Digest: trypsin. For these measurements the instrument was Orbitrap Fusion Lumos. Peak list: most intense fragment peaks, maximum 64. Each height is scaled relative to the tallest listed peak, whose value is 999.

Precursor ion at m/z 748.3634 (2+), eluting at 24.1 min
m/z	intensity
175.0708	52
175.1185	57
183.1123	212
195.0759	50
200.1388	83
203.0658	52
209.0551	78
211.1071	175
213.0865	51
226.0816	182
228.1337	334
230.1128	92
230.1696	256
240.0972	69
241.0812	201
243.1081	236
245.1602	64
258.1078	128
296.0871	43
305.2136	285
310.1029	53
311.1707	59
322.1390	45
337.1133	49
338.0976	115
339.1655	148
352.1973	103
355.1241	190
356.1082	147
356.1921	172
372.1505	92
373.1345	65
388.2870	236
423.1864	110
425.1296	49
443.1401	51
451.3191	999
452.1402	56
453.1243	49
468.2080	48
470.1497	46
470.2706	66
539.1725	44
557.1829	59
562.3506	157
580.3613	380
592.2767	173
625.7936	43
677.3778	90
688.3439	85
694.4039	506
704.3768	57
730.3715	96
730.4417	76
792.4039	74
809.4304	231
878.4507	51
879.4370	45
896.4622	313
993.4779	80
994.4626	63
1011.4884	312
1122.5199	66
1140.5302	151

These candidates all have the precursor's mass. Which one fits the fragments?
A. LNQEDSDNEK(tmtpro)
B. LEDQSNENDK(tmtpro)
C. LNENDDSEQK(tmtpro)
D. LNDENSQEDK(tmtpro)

Choice A, LNQEDSDNEK(tmtpro). Matched b and y ions: 9 for A, 2 for B, 2 for C and 2 for D.

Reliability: 0.99
Peak labels:
175.07 internal-DS-CO
200.14 a_2
203.07 internal-DS
211.11 b_2-NH3
228.13 b_2
230.11 internal-QE-CO
240.10 internal-QE-H2O
243.11 internal-NQ
258.11 internal-QE
305.21 tag ion
339.17 b_3-NH3
355.12 internal-QED-H2O
356.19 b_3
372.15 internal-NQE
373.13 internal-QED
451.32 y_1
468.21 b_4-NH3
562.35 y_2-H2O
580.36 y_2
625.79 y_8-H2O++
677.38 y_3-NH3
694.40 y_3
792.40 y_4-NH3
809.43 y_4
878.45 y_5-H2O
879.44 y_5-NH3
896.46 y_5
993.48 y_6-H2O
994.46 y_6-NH3
1011.49 y_6
1122.52 y_7-H2O
1140.53 y_7